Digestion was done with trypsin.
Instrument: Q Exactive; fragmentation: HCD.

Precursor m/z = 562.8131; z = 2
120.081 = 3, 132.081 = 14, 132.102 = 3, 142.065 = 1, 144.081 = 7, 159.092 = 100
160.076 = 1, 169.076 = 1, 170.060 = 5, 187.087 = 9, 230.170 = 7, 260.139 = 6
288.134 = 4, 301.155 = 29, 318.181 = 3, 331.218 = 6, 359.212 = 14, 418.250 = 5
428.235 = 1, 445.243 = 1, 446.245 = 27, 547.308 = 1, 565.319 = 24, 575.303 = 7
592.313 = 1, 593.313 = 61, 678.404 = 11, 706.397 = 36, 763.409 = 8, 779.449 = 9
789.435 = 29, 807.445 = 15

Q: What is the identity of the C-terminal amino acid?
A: Leucine or isoleucine (L/I)

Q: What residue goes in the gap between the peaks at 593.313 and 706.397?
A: Measured gap 113.084 versus residue mass 113.084: a match to leucine or isoleucine (L/I).

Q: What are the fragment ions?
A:
120.081	imm F
132.102	y1
159.092	imm W
230.170	cleaved tag
260.139	int(TW-CO)
288.134	int(TW)
318.181	y2
331.218	a1
359.212	b1
418.250	a2
428.235	b2-H2O
446.245	b2
565.319	a3
575.303	b3-H2O
593.313	b3
678.404	a4
706.397	b4
779.449	a5
789.435	b5-H2O
807.445	b5

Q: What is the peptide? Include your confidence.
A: (+229.16)-ESFLTWL (near certain, 99%)

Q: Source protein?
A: Transcriptional coactivator YAP1 (YAP1, P46937), residues 498 to 504.

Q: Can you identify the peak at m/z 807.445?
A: Identity of m/z 807.445: b5 - the first 5 residues (ESFLT), charge 1+.

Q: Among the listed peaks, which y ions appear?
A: y1 and y2.

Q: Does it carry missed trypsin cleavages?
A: None were missed.